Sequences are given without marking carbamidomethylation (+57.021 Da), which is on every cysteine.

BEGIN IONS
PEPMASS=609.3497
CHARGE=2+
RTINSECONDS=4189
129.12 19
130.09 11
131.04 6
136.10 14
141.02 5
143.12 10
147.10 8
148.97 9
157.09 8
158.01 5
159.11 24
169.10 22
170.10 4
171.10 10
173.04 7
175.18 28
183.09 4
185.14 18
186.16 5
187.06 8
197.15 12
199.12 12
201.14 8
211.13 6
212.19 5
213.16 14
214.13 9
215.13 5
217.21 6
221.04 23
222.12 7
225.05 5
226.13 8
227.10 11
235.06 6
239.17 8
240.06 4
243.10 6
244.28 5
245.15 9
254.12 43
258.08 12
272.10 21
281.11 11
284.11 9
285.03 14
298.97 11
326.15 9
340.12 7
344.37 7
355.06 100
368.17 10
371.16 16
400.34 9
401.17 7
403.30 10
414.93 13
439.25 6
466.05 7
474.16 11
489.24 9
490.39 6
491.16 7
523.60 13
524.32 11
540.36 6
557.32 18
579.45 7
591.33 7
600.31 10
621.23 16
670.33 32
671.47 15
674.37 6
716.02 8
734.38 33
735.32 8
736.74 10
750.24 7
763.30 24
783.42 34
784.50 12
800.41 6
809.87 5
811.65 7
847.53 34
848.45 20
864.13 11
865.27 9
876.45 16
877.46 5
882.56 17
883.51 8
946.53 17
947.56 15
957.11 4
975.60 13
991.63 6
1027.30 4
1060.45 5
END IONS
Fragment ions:
| m/z | ion |
|---|---|
| 254.12 | b3-H2O |
| 847.53 | y7 |
| 734.38 | y6 |
| 175.18 | y1 |
| 159.11 | b2 |
| 272.10 | b3 |
| 848.45 | y7 iso1 |
| 946.53 | y8 |
| 371.16 | b4 |
| 621.23 | y5 |
| 474.16 | y4 |
| 403.30 | y3 |
| 600.31 | parent-H2O(2+) |
| 735.32 | y6 iso1 |
| 157.09 | y1-H2O |
| 579.45 | b6-H2O |
| 141.02 | b2-H2O |
Putative IDs:
  GTIVLLM(ox)AVER (confidence 0.99)
Modified residues: oxidation on M7; Formula: C53H96N14O16S; Intensity explained: 25%; Bonds covered: 8 of 10; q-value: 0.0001; Protein's organism: Mycolicibacterium smegmatis; Observed mass: 1216.685 Da; Order taken from the database: G1-T2, V9-E10

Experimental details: The analysed material came from Mycolicibacterium smegmatis. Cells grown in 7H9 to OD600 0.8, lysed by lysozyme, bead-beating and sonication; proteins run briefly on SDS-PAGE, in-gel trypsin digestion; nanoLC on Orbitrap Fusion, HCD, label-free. Sample details: material: whole cells; medium: Middlebrook 7H9; time: mid-exponential phase (OD600 0.8); genotype: nagA deletion mutant. Proteins were proteolysed with trypsin. Data acquired on Orbitrap Fusion. Low-resolution MS/MS; allow 0.5 m/z on fragment masses.